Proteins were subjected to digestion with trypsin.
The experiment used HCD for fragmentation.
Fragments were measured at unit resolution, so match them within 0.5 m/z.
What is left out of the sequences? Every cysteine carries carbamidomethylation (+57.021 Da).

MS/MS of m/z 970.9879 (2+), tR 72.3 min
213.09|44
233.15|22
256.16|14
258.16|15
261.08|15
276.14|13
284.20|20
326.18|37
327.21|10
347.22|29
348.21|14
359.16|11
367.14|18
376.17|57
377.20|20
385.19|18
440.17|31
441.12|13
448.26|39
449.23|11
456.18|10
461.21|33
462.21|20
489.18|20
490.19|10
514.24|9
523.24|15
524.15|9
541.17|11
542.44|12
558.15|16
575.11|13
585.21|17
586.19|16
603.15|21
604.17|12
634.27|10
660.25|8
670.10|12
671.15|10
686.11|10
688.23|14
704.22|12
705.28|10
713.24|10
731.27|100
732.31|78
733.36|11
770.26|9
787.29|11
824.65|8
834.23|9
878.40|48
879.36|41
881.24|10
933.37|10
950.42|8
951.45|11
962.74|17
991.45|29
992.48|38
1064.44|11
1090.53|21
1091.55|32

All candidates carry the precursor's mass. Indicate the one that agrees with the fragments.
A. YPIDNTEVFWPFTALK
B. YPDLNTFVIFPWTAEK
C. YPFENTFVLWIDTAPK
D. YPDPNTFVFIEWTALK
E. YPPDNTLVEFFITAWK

B. Per candidate, the matched b and y ions number 5 for A, 15 for B, 1 for C, 3 for D and 2 for E.

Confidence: high, 90%
Fragment assignments:
- a2, 233.15
- y2-H2O, 258.16
- b2, 261.08
- y2, 276.14
- y3, 347.22
- b3, 376.17
- b3 isotope, 377.20
- y4, 448.26
- y4 isotope, 449.23
- a4, 461.21
- b4, 489.18
- b5-H2O, 585.21
- b5, 603.15
- y5, 634.27
- y11^2, 670.10
- b6, 704.22
- y6, 731.27
- b7-NH3, 834.23
- y7, 878.40
- b8-NH3, 933.37
- b8, 950.42
- y8, 991.45
- y9, 1090.53